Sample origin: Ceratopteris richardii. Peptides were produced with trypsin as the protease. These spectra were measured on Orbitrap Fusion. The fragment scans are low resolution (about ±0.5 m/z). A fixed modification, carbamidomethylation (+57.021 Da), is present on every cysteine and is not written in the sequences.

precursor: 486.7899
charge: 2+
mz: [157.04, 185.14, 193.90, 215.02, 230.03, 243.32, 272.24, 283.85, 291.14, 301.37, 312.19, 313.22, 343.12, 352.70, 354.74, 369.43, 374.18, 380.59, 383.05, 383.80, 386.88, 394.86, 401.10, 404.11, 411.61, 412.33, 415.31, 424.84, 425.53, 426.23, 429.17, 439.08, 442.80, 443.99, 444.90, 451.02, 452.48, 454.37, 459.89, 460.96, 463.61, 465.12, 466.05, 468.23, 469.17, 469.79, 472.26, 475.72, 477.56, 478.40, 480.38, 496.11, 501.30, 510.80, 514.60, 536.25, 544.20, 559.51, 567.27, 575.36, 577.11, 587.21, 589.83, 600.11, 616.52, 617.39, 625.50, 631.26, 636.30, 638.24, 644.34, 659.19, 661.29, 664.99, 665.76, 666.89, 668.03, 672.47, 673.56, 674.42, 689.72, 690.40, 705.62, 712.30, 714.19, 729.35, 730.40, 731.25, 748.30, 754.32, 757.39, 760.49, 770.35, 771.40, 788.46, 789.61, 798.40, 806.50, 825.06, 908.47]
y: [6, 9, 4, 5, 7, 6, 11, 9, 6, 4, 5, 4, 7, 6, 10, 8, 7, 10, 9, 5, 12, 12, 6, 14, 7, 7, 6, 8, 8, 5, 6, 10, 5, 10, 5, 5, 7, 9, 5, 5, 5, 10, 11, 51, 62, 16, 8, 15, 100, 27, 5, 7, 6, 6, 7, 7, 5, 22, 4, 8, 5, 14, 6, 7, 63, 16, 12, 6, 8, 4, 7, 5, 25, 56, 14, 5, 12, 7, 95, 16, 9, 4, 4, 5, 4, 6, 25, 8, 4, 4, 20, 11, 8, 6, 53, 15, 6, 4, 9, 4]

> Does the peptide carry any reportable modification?
No modification to report.

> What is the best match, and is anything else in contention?
AIVVIGESGK
Reliability: 0.95

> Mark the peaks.
788.46  y8
789.61  y8 13C
394.86  y8^2+
383.05  b4
185.14  b2
770.35  y8-18
291.14  y3
157.04  a2

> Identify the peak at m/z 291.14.
The annotation at m/z 291.14 is y3, which stands for the last 3 residues (SGK), charge 1+.